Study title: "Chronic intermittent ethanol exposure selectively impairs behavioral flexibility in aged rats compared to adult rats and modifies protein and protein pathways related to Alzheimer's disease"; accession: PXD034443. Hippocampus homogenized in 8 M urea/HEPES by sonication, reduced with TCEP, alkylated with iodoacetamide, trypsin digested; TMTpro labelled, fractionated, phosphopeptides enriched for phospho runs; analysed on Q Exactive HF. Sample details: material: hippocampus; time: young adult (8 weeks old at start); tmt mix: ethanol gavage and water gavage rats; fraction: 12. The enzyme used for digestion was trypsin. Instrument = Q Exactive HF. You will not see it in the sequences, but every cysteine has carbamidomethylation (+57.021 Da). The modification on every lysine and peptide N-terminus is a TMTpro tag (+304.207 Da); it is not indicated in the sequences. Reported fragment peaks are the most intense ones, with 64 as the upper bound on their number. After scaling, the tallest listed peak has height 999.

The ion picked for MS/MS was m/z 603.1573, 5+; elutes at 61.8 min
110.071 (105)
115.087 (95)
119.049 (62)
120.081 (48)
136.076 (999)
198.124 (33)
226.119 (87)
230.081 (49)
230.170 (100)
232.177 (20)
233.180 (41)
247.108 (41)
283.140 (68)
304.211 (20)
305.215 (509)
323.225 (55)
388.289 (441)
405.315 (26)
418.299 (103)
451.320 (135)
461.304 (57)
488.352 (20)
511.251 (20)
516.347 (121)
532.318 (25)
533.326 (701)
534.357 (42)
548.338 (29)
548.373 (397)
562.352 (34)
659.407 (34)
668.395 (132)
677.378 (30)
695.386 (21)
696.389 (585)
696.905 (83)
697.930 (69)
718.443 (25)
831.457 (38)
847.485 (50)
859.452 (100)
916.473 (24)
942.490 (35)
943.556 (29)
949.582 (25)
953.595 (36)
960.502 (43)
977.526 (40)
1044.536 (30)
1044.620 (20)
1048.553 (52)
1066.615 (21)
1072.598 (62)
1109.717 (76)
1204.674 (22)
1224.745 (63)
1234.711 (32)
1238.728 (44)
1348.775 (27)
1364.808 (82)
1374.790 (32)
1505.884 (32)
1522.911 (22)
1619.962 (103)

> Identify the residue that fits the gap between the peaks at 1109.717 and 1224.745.
The two peaks differ by 115.028; this matches aspartate (D), residue mass 115.027.

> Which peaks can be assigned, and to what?
y1+ 451.320
y2+ 548.373
y4+ 1109.717
y5+ 1224.745
y7++ 697.930
y8+ 1522.911
y9+ 1619.962
y11+++ 718.443
b1+ 418.299
b2+ 533.326
b3+ 696.389
b4+ 859.452
b5+ 960.502
b6++ 696.905
y3-H2O+ 659.407
y8-NH3+ 1505.884
b5-H2O+ 942.490
b6-H2O+ 1374.790
a3+ 668.395
a4+ 831.457
int(PQ-CO) 198.124
int(PQ) 226.119
int(PQG) 283.140
int(PQGLD) 511.251
int(TK-H2O) 516.347
int(TK) 534.357
int(DK) 548.338
int(KE) 562.352
int(DKE) 677.378
int(PQGLDK) 943.556
immonium Y 136.076
cleaved tag 305.215

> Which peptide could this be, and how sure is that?
LDYYTKPQGLDKEPK
Match confidence: near certain

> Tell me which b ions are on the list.
b1, b2, b3, b4, b5 and b6.